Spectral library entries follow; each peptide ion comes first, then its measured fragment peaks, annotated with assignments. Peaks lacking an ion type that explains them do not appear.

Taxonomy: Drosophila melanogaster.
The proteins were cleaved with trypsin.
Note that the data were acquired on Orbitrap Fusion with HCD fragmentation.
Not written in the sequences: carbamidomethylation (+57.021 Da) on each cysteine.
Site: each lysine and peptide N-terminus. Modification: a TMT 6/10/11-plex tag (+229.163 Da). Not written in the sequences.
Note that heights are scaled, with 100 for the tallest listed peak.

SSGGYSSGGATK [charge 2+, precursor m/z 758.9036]
136.0754: 5.0 immonium Y / 202.0819: 1.5 int(SGG) / 230.1696: 100.0 cleaved tag
289.2066: 12.7 a1 / 317.2014: 24.8 b1 / 376.2396: 9.7 a2
376.2748: 32.8 y1 / 386.2228: 1.9 b2-18 / 404.2334: 12.4 b2
433.2594: 3.7 a3 / 459.3124: 1.7 y2-18 / 461.2550: 11.2 b3
477.3224: 21.9 y2 / 490.2826: 4.6 a4 / 518.2761: 20.0 b4
548.3596: 9.5 y3 / 605.3806: 11.3 y4 / 653.3442: 23.4 a5
662.4024: 19.3 y5 / 681.3394: 23.8 b5 / 731.4255: 1.6 y6-18
740.3755: 6.4 a6 / 749.4338: 22.0 y6 / 749.8968: 21.8 parent-18^2+
750.3562: 2.8 b6-18 / 768.3708: 20.3 b6 / 818.4555: 2.4 y7-18
827.4088: 6.5 a7 / 836.4658: 26.1 y7 / 837.3937: 4.5 b7-18
855.4037: 10.4 b7 / 884.4263: 1.2 a8 / 894.4146: 1.7 b8-18
912.4235: 8.5 b8 / 941.4536: 2.8 a9 / 951.4359: 1.4 b9-18
969.4462: 19.6 b9 / 999.5297: 8.7 y8 / 1012.4864: 13.2 a10
1038.5394: 1.3 y9-18 / 1040.4824: 21.0 b10 / 1056.5488: 8.7 y9
1113.5717: 13.7 y10 / 1123.5212: 3.8 b11-18 / 1141.5297: 12.7 b11
1182.5896: 2.0 y11-18 / 1200.6061: 20.1 y11
Chance of being right: 0.99

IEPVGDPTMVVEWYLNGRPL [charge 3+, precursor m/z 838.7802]
112.0870: 9.6 immonium R-17 / 136.0754: 34.2 immonium Y / 159.0916: 29.4 immonium W
171.1125: 15.6 int(PT-28) / 181.0969: 19.3 int(PT-18) / 199.1076: 12.9 int(PT)
229.1543: 30.3 y2 / 230.1697: 46.9 cleaved tag / 315.2601: 9.2 a1
343.2533: 10.4 b1 / 369.1758: 8.2 int(PVGD) / 442.2772: 8.8 y4
472.2971: 28.0 b2 / 556.3194: 16.2 y5 / 569.3508: 7.3 b3
668.4162: 27.2 b4 / 669.4034: 18.1 y6 / 725.4381: 15.1 b5
832.4664: 14.6 y7 / 840.4649: 100.0 b6 / 1018.5430: 27.4 y8
1020.5547: 35.9 b8-18 / 1038.5669: 27.5 b8 / 1147.5854: 32.5 y9
1169.6069: 16.9 b9 / 1246.6559: 27.1 y10 / 1268.6710: 12.0 b10
1345.7169: 10.6 y11
Chance of being right: 0.99

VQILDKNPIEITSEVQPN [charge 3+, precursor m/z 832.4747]
133.0606: 25.6 y1 / 213.0865: 16.1 y2-17 / 230.1131: 100.0 y2
230.1695: 38.6 cleaved tag / 301.2434: 6.1 a1 / 329.2390: 10.0 b1
340.1618: 9.0 y3-18 / 457.2971: 17.8 b2 / 542.3854: 5.7 a3
570.3804: 7.7 b3 / 578.3787: 9.7 b6^2+ / 635.4003: 49.7 b7^2+
683.9279: 7.1 b8^2+ / 684.4262: 10.9 b8^2+ M+1 / 740.4695: 19.9 b9^2+
740.9693: 25.9 b9^2+ M+1 / 798.4924: 14.9 b5 / 804.9885: 46.8 b10^2+
805.4897: 70.2 b10^2+ M+1 / 861.5292: 7.8 b11^2+ / 903.0572: 5.5 b12-18^2+
912.0562: 7.7 b12^2+ / 912.5574: 12.7 b12^2+ M+1 / 946.5635: 5.4 b13-18^2+
947.0652: 17.7 b13-17^2+ / 1011.5850: 10.7 b14-17^2+ / 1020.0948: 7.4 b14^2+
1020.5972: 16.0 b14^2+ M+1 / 1269.7985: 6.9 b7
Chance of being right: 0.99

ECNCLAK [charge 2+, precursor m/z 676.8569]
133.0428: 3.5 immonium C(cam) / 230.1697: 100.0 cleaved tag / 331.2174: 20.4 a1
359.2122: 24.1 b1 / 376.2754: 42.8 y1 / 435.1119: 4.8 int(CNC)
447.3125: 31.3 y2 / 491.2485: 9.4 a2 / 519.2430: 13.5 b2
548.1946: 1.9 int(CNCL) / 560.3967: 18.7 y3 / 605.2922: 8.9 a3
633.2870: 13.2 b3 / 667.8518: 2.2 parent-18^2+ / 668.3434: 12.5 parent-17^2+
720.4278: 15.0 y4 / 765.3214: 22.6 a4 / 793.3162: 38.3 b4
817.4428: 4.3 y5-17 / 834.4691: 11.6 y5 / 878.4056: 15.7 a5
889.3707: 2.0 b5-17 / 906.3998: 32.4 b5 / 949.4440: 5.1 a6
977.4351: 22.1 b6 / 994.5012: 22.7 y6
Chance of being right: 0.99